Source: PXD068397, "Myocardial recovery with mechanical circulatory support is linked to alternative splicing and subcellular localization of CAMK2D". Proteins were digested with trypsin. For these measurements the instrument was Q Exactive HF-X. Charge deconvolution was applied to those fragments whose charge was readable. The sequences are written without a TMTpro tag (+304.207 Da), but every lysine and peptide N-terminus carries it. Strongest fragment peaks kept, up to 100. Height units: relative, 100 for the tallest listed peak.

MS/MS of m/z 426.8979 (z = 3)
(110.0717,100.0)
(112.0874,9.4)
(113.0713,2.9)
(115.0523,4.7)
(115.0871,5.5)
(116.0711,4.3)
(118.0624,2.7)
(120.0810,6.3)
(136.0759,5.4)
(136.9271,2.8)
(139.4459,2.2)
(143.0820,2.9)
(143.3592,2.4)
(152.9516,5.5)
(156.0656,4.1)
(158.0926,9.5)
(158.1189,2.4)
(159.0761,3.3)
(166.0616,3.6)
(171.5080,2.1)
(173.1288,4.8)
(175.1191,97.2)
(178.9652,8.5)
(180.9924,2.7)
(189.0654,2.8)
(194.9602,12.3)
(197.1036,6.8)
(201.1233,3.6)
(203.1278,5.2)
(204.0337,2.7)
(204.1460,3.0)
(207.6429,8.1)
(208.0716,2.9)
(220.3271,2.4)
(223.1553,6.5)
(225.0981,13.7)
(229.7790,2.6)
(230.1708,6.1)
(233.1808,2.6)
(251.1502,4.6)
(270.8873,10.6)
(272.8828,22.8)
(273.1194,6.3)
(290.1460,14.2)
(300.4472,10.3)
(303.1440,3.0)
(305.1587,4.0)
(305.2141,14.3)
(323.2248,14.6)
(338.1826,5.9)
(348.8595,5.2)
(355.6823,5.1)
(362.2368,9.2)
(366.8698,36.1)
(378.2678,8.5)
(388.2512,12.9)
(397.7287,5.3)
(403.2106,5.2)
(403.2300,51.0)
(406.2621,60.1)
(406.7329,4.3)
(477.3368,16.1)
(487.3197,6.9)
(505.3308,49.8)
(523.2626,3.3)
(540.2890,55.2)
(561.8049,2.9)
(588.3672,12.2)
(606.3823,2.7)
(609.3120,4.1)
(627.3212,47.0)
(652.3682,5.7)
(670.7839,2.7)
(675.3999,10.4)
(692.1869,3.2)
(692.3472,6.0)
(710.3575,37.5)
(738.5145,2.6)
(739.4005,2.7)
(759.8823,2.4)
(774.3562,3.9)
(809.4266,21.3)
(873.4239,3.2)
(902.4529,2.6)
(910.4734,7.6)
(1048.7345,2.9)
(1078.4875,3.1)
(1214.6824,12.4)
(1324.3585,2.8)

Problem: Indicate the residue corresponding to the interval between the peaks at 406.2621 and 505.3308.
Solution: With a residue mass of 99.0684, valine (V) matches the gap of 99.0687.

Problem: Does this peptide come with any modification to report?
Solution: Yes, as follows: oxidation on M3.

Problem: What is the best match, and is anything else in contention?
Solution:
1. TVM[Oxidation]SHLDR, probability 0.99

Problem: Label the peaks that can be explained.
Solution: 110.0717 immonium H | 112.0874 immonium R-NH3 | 158.0926 y1-NH3+ | 175.1191 y1+ | 197.1036 internal SH-CO | 223.1553 internal HL-CO | 225.0981 internal SH | 251.1502 internal HL | 273.1194 y2-NH3+ | 290.1460 y2+ | 305.1587 y5-H2O++ | 305.2141 whole tag | 338.1826 internal SHL | 378.2678 a1+ | 403.2300 y3+ | 406.2621 b1+ | 477.3368 a2+ | 487.3197 b2-H2O+ | 505.3308 b2+ | 523.2626 y4-NH3+ | 540.2890 y4+ | 588.3672 b3-CH4SO+ | 609.3120 y5-H2O+ | 627.3212 y5+ | 652.3682 b3+ | 675.3999 b4-CH4SO+ | 710.3575 y6-CH4SO+ | 739.4005 b4+ | 774.3562 y6+ | 809.4266 y7-CH4SO+ | 873.4239 y7+

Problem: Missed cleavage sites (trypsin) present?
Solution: No site was missed.

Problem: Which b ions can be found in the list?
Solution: b1, b2, b3 and b4.

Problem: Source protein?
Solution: N-acetyltaurine hydrolase (PTER, Q96BW5), residues 226 to 233.